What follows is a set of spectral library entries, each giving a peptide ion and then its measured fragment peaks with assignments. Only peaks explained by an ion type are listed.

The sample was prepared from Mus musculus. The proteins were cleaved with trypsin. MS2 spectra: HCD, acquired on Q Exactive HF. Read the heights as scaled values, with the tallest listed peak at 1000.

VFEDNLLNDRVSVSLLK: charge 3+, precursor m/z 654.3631
{102.055, 103} [imm(E)];
{120.081, 1000} [imm(F)];
{129.102, 263} [y_1-H2O];
{130.087, 206} [y_1-NH3];
{147.113, 381} [y_1];
{173.129, 56} [int. SL-CO];
{183.113, 50} [int. SL-H2O];
{187.145, 37} [y_3²⁺];
{199.181, 69} [int. LL-CO];
{201.124, 189} [int. SL];
{219.149, 809} [a_2];
{227.176, 75} [int. LL];
{247.144, 273} [b_2];
{249.124, 93} [int. FE-CO];
{260.197, 167} [y_2];
{277.118, 82} [int. FE];
{341.109, 39} [int. EDN-H2O];
{359.120, 52} [int. EDN];
{373.282, 40} [y_3];
{460.315, 64} [y_4];
{565.830, 68} [y_10²⁺];
{621.343, 64} [y_16³⁺];
{622.375, 132} [y_11²⁺];
{678.918, 55} [y_12²⁺];
{735.939, 185} [y_13²⁺];
{784.947, 41} [y_14-NH3²⁺];
{785.445, 51} [y_14-NH3²⁺ iso1];
{793.451, 312} [y_14²⁺];
{848.969, 137} [y_15-H2O²⁺];
{857.972, 766} [y_15²⁺];
{901.581, 21} [y_8];
{922.990, 23} [y_16-NH3²⁺];
{931.507, 330} [y_16²⁺];
{1130.659, 41} [y_10];
{1243.732, 44} [y_11]
Match confidence: firm